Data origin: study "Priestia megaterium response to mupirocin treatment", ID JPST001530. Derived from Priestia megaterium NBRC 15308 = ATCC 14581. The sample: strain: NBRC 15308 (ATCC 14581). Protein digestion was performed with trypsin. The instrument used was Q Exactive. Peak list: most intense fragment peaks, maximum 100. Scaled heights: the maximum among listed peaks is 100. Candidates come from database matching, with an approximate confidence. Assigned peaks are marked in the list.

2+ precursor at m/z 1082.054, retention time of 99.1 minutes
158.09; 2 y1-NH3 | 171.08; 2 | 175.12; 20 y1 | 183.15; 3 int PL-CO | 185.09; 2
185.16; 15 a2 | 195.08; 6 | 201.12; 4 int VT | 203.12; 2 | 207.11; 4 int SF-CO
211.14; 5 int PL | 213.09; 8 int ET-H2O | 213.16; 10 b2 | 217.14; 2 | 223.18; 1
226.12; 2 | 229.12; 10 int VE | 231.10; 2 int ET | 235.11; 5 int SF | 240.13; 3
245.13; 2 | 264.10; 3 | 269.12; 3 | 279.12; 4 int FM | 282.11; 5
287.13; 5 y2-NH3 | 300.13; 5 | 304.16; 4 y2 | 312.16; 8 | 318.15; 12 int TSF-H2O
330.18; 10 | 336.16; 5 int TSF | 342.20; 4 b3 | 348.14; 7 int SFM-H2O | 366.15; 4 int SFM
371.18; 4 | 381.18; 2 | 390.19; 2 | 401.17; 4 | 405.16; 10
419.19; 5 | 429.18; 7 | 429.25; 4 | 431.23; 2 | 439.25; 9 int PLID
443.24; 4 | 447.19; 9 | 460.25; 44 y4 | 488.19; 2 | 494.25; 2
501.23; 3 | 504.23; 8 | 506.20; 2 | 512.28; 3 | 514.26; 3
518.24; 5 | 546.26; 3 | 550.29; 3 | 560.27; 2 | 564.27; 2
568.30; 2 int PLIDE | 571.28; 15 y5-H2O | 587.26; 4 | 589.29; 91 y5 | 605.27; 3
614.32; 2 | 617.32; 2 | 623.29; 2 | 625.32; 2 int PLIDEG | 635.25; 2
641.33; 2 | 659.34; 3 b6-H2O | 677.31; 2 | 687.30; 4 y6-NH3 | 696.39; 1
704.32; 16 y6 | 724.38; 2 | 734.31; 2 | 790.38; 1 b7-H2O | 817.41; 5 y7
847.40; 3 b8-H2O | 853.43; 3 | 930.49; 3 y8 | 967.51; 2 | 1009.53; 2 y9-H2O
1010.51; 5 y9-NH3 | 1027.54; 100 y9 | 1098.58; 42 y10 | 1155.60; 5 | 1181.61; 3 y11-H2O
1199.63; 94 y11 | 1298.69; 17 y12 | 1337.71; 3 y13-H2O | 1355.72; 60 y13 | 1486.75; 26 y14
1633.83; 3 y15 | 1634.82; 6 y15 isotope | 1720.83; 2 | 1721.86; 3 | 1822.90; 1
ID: IVETSFMGVTAPLIDEGVER - very high, 99%
Calculated monoisotopic mass: 2162.0929 Da
Explained intensity: 78%
Bonds covered: 16 of 19
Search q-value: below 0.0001
Order not fixed by the main ion series: I1-V2, T4-S5, G17-V18